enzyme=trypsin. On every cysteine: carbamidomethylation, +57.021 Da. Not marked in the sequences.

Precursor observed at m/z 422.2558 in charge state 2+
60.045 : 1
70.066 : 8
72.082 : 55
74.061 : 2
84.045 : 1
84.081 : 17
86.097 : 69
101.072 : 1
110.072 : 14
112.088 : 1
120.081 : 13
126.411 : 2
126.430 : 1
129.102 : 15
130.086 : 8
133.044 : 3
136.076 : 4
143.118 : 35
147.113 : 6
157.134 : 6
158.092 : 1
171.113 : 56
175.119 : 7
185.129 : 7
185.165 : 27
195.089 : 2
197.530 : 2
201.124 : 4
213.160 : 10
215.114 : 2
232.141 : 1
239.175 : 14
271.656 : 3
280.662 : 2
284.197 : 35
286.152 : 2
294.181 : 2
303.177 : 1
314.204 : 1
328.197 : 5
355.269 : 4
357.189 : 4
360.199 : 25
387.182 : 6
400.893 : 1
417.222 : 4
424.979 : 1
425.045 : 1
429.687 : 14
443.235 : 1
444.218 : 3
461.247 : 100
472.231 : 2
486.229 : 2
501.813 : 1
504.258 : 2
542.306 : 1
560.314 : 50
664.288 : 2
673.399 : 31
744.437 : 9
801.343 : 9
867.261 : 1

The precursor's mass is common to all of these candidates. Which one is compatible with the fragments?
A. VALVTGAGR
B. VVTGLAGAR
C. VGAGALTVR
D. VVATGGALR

A, that is, VALVTGAGR.

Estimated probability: 0.99
Identified fragments:
72.082: imm V
74.061: imm T
86.097: imm L/I
112.088: imm R-NH3
143.118: a2
157.134: internal-AL-CO
158.092: y1-NH3
171.113: b2
175.119: y1
185.129: internal-AL
185.165: internal-LV-CO
201.124: internal-VT
213.160: internal-LV
215.114: y2-NH3
232.141: y2
271.656: y6-H2O 2+
280.662: y6 2+
284.197: b3
286.152: y3-NH3
303.177: y3
328.197: y7-H2O 2+
360.199: y4
443.235: y5-H2O
444.218: y5-NH3
461.247: y5
542.306: y6-H2O
560.314: y6
673.399: y7
744.437: y8
Probably co-isolated: RAEFCHGLFK (3+), giving y1 147.113, y2 294.181, b3 357.189, b4 504.258, b5 664.288, b6 801.343